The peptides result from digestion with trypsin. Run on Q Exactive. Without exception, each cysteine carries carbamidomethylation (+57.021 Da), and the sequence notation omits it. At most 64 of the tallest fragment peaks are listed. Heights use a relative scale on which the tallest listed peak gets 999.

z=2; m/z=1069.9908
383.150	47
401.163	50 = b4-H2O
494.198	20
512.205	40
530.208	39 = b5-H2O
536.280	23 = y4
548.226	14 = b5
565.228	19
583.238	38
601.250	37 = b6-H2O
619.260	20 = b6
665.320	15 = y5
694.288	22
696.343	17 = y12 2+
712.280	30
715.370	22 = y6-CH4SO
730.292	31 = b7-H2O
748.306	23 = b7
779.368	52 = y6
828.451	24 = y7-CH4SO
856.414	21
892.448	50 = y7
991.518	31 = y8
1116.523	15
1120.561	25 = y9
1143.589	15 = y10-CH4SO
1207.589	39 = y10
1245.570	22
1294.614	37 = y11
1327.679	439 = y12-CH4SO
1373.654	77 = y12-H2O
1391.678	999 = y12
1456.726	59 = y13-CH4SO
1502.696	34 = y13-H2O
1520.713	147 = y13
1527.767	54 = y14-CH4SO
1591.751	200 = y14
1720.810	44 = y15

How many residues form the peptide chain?
Number of residues: 19.

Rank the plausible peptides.
ETSTEAEPSSEVLNEM[Oxidation]IEK
Probability: 99%
Alternative assignments: none found

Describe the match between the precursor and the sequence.
The computed m/z is 1069.9859; the error is therefore +4.6 ppm.

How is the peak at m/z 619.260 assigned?
Ion b6 is the peak at m/z 619.260: the first 6 residues (ETSTEA), charge 1+.